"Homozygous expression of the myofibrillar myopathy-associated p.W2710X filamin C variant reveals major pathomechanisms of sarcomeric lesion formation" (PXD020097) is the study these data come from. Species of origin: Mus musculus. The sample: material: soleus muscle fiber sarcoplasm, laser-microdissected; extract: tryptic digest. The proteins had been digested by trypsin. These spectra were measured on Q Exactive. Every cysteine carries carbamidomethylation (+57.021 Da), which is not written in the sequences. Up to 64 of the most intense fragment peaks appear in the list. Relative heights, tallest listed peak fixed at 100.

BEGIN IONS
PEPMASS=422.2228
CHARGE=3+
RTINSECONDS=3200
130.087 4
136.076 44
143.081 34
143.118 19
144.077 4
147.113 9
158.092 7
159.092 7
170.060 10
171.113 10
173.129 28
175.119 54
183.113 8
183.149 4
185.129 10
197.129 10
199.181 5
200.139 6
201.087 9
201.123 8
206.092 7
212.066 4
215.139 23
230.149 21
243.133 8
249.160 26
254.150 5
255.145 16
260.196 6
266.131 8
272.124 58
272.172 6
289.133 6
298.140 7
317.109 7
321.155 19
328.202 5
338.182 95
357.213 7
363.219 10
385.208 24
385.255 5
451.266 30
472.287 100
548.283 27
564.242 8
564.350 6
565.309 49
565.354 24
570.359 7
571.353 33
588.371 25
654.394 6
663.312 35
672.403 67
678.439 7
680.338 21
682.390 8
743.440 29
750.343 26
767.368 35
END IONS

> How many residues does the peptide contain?
Residue count: 11.

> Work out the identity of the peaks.
y1 175.119; y2 338.182; y3 451.266; y4 565.309; y5 680.338; y6 767.368; b2 143.081; b3 272.124; b4 385.208; y1-17 158.092; y2-17 321.155; y4-17 548.283; y5-17 663.312; y6-17 750.343; a4 357.213; internal LS-28 173.129; internal LS-18 183.113; internal AE 201.087; internal LS 201.123; internal EI-28 215.139; internal EI 243.133; internal SDN 317.109; Imm-Y 136.076

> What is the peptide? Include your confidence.
  AAEILSDNIYR, 0.99
Likely also present: VATVSLPR/2 at m/z 421.76, with b2 171.113; y2 272.172; y3 385.255; y4 472.287; y5 571.353; y6 672.403; y7 743.440